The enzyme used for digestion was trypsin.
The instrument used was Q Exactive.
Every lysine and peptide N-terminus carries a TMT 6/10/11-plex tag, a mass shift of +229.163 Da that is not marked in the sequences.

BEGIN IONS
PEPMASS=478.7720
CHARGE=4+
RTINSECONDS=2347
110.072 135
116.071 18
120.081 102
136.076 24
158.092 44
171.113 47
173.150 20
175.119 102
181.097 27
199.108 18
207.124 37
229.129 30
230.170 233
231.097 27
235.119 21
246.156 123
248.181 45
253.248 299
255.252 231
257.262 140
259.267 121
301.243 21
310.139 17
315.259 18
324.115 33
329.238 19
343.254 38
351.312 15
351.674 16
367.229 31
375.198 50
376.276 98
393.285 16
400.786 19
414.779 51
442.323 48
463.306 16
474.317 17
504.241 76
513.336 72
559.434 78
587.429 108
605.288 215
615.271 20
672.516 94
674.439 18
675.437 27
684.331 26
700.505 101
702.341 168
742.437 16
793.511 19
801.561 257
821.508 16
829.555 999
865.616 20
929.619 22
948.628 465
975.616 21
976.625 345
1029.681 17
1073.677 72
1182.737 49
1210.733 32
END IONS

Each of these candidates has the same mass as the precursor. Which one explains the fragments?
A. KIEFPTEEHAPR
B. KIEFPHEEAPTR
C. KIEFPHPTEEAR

Choice C (KIEFPHPTEEAR). b and y ions that find a matching peak: 6 for A, 9 for B and 13 for C.

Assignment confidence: 0.99
Labelled peaks:
175.119	y1
246.156	y2
375.198	y3
504.241	y4
605.288	y5
702.341	y6
351.674	y6++
587.429	b1
700.505	b2
829.555	b3
976.625	b4
1073.677	b5
1210.733	b6
158.092	y1-NH3
229.129	y2-NH3
684.331	y6-H2O
559.434	a1
672.516	a2
801.561	a3
948.628	a4
1182.737	a6
171.113	int PT-CO
181.097	int PT-H2O
199.108	int PT
207.124	int PH-CO
231.097	int TE
235.119	int PH
110.072	imm(H)
120.081	imm(F)
230.170	tag ion